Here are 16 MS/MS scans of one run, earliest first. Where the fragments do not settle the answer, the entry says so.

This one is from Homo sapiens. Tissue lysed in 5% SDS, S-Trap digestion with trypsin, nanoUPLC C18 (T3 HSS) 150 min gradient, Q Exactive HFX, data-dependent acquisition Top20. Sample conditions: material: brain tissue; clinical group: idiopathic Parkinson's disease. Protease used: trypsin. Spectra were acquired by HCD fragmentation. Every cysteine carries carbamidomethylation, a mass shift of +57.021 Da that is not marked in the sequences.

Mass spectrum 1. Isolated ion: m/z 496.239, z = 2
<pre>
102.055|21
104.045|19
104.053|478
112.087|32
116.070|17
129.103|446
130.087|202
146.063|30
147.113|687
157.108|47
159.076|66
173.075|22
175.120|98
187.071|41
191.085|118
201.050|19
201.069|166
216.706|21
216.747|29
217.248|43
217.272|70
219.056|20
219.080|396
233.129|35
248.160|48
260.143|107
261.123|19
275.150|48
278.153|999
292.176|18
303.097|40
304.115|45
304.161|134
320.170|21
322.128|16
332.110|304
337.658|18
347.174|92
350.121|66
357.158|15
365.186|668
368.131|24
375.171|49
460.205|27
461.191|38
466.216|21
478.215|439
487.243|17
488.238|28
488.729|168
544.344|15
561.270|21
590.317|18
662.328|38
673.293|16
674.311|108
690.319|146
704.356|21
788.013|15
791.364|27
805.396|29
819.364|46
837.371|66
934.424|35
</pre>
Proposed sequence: DATNDQVTK (70%); or none of these (30%)
What each peak is: y1+ at 147.113; y2+ at 248.160; y5+ at 590.317; y6+ at 704.356; y7+ at 805.396; b2+ at 187.071; y1-H2O+ at 129.103; y1-NH3+ at 130.087; a2+ at 159.076

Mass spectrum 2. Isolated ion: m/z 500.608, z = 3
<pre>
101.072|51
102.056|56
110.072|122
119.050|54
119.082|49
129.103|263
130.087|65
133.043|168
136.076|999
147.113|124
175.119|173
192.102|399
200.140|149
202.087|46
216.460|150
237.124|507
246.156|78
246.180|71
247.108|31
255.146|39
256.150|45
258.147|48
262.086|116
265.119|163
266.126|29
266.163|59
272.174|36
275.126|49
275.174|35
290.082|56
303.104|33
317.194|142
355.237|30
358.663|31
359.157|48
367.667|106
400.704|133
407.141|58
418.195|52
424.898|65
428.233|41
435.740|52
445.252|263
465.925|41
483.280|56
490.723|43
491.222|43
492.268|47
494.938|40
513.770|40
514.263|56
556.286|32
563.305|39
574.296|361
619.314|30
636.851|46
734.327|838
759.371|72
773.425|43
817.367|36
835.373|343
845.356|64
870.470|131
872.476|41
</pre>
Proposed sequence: none found
Seems to contain ions of: YTCEQAAR [z=2] - y1+ at 175.119; y2+ at 246.156; b2+ at 265.119; y3+ at 317.194; y4+ at 445.252; y5+ at 574.296; y6+ at 734.327; y7+ at 835.373

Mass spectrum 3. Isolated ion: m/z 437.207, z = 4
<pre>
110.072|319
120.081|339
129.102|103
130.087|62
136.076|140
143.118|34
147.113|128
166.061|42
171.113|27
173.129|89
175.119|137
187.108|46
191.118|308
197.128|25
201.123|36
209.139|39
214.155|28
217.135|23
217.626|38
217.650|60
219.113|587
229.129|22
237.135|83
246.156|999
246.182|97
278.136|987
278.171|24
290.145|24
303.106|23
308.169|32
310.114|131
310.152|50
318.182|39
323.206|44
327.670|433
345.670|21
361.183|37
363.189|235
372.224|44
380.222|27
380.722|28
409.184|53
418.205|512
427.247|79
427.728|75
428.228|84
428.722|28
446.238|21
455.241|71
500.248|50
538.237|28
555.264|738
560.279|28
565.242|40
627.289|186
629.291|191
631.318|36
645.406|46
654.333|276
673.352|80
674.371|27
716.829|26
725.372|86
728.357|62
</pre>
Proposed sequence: unidentified
Seems to contain ions of: FAVHGDAR [z=2] - y1+ at 175.119; b2+ at 219.113; y2+ at 246.156; b3+ at 318.182; y3+ at 361.183; y4+ at 418.205; b4+ at 455.241; y5+ at 555.264; b6+ at 627.289; y6+ at 654.333; y7+ at 725.372

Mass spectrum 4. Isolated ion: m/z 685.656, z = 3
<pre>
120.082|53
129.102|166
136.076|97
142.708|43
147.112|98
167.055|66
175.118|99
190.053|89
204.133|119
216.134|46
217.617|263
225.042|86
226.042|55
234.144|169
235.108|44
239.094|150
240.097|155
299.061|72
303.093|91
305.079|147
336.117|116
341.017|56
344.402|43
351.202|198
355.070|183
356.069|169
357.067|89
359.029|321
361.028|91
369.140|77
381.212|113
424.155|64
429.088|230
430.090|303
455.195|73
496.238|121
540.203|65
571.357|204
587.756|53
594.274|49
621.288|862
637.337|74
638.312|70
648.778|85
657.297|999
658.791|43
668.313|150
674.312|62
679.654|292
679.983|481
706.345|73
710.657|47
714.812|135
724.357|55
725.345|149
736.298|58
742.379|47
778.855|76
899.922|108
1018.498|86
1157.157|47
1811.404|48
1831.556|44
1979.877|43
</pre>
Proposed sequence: QQELKDPHCRDEMAAAR (90%)
Backbone bonds with an ion: 5 of 16
Source protein: Catenin alpha-2 (CTNNA2, P26232)
What each peak is: y1+ at 175.118; y11++ at 657.297; y12++ at 714.812; y13++ at 778.855; y15++ at 899.922; b6+ at 742.379; y11-NH3++ at 648.778; b2-NH3+ at 240.097; b3-NH3+ at 369.140; b6-H2O+ at 724.357; b6-NH3+ at 725.345; prec-H2O+++ at 679.654; prec-NH3+++ at 679.983

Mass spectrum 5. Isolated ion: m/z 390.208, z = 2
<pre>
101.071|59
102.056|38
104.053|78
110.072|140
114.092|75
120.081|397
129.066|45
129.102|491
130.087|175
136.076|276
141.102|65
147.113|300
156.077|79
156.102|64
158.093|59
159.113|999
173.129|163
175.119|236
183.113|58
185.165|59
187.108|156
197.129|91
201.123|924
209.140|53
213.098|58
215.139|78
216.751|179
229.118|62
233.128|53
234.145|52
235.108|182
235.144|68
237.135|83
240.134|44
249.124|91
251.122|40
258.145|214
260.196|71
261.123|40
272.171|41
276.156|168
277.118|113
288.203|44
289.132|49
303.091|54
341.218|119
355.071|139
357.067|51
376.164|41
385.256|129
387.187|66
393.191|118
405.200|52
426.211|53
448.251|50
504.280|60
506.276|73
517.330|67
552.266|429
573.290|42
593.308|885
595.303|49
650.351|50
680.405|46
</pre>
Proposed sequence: SVSLSMR (65%); or none of these (35%)
What each peak is: y1+ at 175.119; y3+ at 393.191; y4+ at 506.276; y5+ at 593.308; b2+ at 187.108; y1-NH3+ at 158.093; y2-NH3+ at 289.132; y3-NH3+ at 376.164; a2+ at 159.113; imm(M) at 104.053

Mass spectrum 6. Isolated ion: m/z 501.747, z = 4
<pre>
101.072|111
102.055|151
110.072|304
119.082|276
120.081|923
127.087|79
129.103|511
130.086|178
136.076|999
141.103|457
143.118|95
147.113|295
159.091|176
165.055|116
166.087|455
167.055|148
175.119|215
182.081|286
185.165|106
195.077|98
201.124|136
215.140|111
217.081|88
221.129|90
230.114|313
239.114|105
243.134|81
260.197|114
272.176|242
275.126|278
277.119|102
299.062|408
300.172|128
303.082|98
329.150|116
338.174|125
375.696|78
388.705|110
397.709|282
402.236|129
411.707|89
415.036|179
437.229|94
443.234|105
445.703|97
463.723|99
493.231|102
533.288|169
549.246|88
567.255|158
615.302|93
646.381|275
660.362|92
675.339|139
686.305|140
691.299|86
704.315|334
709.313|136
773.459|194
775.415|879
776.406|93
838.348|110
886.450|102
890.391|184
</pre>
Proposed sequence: unknown

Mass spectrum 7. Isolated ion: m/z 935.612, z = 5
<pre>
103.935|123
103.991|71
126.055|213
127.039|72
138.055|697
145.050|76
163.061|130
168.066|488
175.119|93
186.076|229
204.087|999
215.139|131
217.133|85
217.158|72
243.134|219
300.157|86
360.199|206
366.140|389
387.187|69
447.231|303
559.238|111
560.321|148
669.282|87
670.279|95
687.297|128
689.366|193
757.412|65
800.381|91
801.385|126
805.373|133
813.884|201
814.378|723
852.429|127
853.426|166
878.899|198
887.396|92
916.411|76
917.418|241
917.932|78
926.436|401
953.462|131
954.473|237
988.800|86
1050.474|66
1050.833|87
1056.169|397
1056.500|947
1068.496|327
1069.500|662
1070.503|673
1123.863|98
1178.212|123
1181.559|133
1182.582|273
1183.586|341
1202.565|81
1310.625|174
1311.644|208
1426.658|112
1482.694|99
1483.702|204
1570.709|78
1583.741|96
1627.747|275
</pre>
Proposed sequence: unassigned
Seems to contain ions of: IEGSGDQIDTYELSGGAR [z=2] - y1+ at 175.119; b2+ at 243.134; b3+ at 300.157; y4+ at 360.199; b4+ at 387.187; y5+ at 447.231; b6+ at 559.238; b7+ at 687.297; b8+ at 800.381; y10+ at 1068.496

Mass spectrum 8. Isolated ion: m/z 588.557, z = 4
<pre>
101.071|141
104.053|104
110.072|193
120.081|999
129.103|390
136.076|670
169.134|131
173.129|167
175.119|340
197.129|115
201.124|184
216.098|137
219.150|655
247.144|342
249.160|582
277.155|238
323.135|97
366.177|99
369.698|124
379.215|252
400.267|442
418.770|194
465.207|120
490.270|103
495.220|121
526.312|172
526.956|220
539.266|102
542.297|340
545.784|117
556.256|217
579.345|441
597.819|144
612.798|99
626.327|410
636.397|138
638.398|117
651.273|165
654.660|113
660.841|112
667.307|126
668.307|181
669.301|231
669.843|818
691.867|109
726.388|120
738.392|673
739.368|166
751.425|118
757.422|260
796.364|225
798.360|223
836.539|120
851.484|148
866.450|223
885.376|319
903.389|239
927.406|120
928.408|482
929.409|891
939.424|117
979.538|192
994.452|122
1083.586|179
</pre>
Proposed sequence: LYISQESDKDAHLIPDHTIR (90%)
Backbone bonds with an ion: 6 of 19
Source protein: Phosphatidylinositol 4-kinase alpha (PI4KA, P42356)
What each peak is: y1+ at 175.119; y4+ at 526.312; y6+ at 738.392; y6++ at 369.698; y7+ at 851.484; y17+++ at 654.660; b2+ at 277.155; a2+ at 249.160; imm(Q) at 101.071; imm(H) at 110.072; imm(Y) at 136.076

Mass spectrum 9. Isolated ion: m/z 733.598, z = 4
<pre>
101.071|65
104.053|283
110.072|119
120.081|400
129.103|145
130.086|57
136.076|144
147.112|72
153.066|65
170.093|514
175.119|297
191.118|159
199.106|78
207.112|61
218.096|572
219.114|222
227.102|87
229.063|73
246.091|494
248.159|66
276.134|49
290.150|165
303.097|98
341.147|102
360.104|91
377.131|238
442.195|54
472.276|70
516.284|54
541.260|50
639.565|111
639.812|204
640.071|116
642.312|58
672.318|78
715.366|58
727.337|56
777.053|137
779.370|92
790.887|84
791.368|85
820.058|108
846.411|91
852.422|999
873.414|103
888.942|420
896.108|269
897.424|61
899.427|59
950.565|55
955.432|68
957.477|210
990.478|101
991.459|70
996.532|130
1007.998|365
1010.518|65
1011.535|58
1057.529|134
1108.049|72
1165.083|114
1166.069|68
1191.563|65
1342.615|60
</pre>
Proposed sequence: NMMPENTVTHPERPWDQGGITHLDR (99%)
Backbone bonds with an ion: 12 of 24
Source protein: Protein O-linked-mannose beta-1,4-N-acetylglucosaminyltransferase 2 (POMGNT2, Q8NAT1)
What each peak is: y1+ at 175.119; y2+ at 290.150; y9+ at 996.532; y15++ at 888.942; y16++ at 957.477; y17++ at 1007.998; y18++ at 1057.529; y19++ at 1108.049; y20++ at 1165.083; y20+++ at 777.053; y21+++ at 820.058; y22+++ at 852.422; y22++++ at 639.565; y23+++ at 896.108; b2+ at 246.091; b3+ at 377.131; b2-NH3+ at 229.063; b3-NH3+ at 360.104; a2+ at 218.096; int. PE-CO at 199.106; int. PE at 227.102; int. PEN at 341.147; int. PENT at 442.195; int. PENTV at 541.260; int. PENTVT at 642.312; imm(Q) at 101.071; imm(M) at 104.053; imm(H) at 110.072; y22++++ M+1 at 639.812

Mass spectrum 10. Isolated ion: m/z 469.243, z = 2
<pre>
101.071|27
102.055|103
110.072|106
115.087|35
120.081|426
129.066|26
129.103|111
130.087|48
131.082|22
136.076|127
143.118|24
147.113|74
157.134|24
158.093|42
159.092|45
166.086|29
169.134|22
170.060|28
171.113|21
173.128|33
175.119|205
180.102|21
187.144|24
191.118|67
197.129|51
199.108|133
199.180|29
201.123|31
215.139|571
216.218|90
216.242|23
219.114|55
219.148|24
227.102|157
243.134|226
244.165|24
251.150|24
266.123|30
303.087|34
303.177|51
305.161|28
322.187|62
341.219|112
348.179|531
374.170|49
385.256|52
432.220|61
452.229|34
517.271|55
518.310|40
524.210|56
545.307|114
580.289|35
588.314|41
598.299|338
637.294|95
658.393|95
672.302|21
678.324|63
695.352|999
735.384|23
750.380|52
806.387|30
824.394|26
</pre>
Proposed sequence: LEPEFFR (85%); or none of these (15%)
Backbone bonds with an ion: 5 of 6
What each peak is: y1+ at 175.119; y2+ at 322.187; y4+ at 598.299; y5+ at 695.352; y5++ at 348.179; y6+ at 824.394; b2+ at 243.134; y1-NH3+ at 158.093; y2-NH3+ at 305.161; y3-NH3+ at 452.229; y4-H2O+ at 580.289; y5-NH3+ at 678.324; y6-H2O+ at 806.387; a2+ at 215.139; int. EP-CO at 199.108; int. EP at 227.102; int. PEF at 374.170; imm(E) at 102.055; imm(F) at 120.081
Another precursor seems to contribute: HQEELLLLEQR [z=3] - b2+ at 266.123; y2+ at 303.177; y3+ at 432.220; b4+ at 524.210; y4+ at 545.307; b5+ at 637.294; y5+ at 658.393; b6+ at 750.380

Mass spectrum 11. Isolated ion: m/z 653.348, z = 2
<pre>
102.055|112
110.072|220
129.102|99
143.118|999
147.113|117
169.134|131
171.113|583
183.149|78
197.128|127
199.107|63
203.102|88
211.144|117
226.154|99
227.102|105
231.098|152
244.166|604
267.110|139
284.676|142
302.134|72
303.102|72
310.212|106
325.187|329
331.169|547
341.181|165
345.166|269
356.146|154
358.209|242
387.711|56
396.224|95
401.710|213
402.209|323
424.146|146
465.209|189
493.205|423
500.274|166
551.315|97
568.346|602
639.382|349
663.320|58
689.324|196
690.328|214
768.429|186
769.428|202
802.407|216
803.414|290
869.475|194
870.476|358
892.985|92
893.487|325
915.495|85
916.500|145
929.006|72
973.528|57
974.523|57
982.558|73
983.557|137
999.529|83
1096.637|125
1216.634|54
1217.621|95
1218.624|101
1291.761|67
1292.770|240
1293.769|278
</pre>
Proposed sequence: none found
Seems to contain ions of: VAPEEHPVLLTEAPLNPK [z=3] - y1+ at 147.113; b2+ at 171.113; y2+ at 244.166; y3+ at 358.209; y5+ at 568.346; y6+ at 639.382; y7+ at 768.429; y8+ at 869.475; y9+ at 982.558; y12+ at 1291.761

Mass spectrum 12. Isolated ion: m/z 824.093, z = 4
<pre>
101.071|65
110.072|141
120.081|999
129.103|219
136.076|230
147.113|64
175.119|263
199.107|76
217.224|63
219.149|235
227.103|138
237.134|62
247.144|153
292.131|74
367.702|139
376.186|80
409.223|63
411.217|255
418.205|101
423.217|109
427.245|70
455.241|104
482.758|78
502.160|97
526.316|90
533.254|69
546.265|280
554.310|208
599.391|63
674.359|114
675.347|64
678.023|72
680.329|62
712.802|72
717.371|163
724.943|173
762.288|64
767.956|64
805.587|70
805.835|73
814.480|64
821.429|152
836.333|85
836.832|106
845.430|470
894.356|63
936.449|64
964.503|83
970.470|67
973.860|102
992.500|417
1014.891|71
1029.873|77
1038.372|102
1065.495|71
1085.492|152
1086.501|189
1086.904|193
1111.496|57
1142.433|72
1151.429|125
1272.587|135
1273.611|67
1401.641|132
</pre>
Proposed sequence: unidentified

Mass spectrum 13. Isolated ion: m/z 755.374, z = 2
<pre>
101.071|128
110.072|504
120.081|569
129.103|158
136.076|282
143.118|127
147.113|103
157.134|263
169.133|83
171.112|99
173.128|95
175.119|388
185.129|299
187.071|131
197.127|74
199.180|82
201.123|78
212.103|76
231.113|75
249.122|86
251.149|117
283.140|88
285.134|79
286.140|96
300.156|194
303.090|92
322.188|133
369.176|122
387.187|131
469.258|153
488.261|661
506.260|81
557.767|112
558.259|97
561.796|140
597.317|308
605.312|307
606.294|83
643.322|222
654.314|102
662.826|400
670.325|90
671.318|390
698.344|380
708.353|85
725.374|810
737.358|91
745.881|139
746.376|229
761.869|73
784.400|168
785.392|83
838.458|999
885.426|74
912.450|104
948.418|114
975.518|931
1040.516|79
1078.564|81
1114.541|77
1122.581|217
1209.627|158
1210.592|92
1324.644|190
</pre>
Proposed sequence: no reliable match

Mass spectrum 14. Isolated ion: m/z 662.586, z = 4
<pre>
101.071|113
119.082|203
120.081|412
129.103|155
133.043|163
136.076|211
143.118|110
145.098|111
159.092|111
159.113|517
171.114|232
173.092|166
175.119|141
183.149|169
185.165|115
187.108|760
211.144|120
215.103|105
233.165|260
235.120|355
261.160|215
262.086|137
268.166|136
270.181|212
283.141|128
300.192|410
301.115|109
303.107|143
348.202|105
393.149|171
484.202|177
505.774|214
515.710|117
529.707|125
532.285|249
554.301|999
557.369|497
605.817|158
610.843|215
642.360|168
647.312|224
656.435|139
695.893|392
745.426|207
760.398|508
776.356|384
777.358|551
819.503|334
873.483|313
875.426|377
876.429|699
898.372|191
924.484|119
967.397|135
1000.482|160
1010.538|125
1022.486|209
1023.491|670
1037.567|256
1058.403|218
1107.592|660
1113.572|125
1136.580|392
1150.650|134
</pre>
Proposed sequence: unknown

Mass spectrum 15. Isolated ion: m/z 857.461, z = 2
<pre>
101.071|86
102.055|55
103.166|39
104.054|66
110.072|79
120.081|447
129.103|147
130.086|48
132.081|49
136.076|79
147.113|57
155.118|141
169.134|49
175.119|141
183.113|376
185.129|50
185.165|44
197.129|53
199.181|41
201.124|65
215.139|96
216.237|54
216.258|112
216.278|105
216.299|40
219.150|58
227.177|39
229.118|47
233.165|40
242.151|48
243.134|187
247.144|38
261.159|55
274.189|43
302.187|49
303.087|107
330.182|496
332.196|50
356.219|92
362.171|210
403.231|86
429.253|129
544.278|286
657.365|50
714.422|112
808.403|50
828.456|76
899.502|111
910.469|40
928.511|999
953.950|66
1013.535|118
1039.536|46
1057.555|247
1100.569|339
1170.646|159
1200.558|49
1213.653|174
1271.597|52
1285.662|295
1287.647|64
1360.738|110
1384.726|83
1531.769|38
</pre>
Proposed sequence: no peptide assigned

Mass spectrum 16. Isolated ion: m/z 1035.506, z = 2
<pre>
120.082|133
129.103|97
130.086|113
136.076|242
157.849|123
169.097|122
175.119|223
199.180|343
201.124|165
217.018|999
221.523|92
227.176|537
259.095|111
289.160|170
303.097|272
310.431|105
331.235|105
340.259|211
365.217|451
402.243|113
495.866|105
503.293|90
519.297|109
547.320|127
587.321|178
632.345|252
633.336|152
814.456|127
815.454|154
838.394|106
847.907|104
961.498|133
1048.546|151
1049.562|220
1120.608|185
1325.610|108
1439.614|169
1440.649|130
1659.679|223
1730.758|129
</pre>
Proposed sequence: no confident match